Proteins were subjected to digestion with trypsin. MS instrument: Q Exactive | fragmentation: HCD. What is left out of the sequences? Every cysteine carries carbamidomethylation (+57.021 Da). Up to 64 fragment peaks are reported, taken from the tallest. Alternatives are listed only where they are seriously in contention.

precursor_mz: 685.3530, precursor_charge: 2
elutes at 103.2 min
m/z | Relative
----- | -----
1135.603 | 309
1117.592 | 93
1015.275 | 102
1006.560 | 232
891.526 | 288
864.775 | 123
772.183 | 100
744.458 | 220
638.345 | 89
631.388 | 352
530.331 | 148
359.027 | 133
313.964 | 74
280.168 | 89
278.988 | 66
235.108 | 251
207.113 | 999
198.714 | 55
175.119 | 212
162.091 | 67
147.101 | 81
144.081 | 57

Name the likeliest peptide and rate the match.
* SFEDFLTEILR	99%

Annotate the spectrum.
207.113 -> a2+, 631.388 -> y5+, 1135.603 -> y9+, 891.526 -> y7+, 235.108 -> b2+, 1006.560 -> y8+, 744.458 -> y6+, 175.119 -> y1+, 530.331 -> y4+, 1117.592 -> y9-H2O+